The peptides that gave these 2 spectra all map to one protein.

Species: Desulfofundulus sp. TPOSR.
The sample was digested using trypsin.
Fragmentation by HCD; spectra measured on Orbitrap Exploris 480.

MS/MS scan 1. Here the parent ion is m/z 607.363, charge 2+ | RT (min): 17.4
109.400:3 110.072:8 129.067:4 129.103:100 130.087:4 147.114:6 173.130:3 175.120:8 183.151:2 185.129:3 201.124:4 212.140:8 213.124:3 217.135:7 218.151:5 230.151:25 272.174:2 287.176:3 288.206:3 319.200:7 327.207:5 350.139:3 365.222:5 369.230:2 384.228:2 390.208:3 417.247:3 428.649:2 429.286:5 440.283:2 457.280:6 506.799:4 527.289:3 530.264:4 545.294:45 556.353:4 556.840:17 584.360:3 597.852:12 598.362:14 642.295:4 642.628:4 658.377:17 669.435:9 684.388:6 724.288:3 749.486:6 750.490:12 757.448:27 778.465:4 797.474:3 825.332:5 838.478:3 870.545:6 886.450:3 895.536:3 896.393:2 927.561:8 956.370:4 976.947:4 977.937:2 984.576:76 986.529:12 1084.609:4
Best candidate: TKGGIVLPETAK - secure, 99%
Peak annotations: 129.103 [y1-H2O+], 984.576 [y10+], 545.294 [y5+], 757.448 [y7+], 230.151 [b2+], 556.840 [y11++], 658.377 [y6+], 598.362 [parent-H2O++], 669.435 [b7+], 927.561 [y9+], 212.140 [b2-H2O+], 319.200 [y3+], 147.114 [y1+], 457.280 [b5+], 870.545 [y8+], 327.207 [internal GGIV], 429.286 [a5+], 218.151 [y2+], 556.353 [b6+], 130.087 [y1-NH3+], 201.124 [y2-NH3+], 895.536 [b9+], 527.289 [y5-H2O+], 213.124 [b2-NH3+], 287.176 [b3+]

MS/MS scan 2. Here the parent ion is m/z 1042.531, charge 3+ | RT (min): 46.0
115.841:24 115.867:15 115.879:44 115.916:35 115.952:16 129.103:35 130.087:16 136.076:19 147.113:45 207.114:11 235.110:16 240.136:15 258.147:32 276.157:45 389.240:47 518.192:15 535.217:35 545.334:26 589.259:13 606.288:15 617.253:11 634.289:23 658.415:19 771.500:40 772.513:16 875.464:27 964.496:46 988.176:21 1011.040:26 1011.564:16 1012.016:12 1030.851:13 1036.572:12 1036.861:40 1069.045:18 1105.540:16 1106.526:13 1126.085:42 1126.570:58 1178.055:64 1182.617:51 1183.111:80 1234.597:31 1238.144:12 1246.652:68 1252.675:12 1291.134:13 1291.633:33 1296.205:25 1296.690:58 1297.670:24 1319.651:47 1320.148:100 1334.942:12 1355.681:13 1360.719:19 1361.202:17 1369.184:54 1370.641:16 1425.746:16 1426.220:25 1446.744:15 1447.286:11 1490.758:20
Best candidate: YAGNEVKIDDEEYLIMREADILGVIEK - secure, 99%
Peak annotations: 1320.148 [b23++ isotope], 1183.111 [y20++ isotope], 1246.652 [y21++], 1178.055 [b20++], 1369.184 [b24++], 1182.617 [y20++], 389.240 [y3+], 1319.651 [b23++], 964.496 [y25+++], 147.113 [y1+], 276.157 [y2+], 1126.085 [y19++], 771.500 [y7+], 1036.861 [parent-NH3+++], 535.217 [b5+], 129.103 [y1-H2O+], 1291.633 [b22++ isotope], 258.147 [y2-H2O+], 1234.597 [b21++], 875.464 [b8+], 1011.040 [y17++], 545.334 [y5+], 1296.205 [y22++], 634.289 [b6+], 988.176 [y26+++], 136.076 [Imm-Y], 658.415 [y6+], 1360.719 [y23++], 235.110 [b2+], 130.087 [y1-NH3+], 1425.746 [b25++], 1105.540 [b10+], 518.192 [b5-NH3+], 606.288 [a6+], 1291.134 [b22++], 1238.144 [y21-NH3++], 617.253 [b6-NH3+], 207.114 [a2+]

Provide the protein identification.
Co-chaperonin GroES (groES, A0A1M6E6F8, Desulfofundulus thermosubterraneus).

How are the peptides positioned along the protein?
TKGGIVLPETAK (21-32), YAGNEVKIDDEEYLIMREADILGVIEK (70-96).

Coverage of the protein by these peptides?
Coverage 41% (39/96 residues).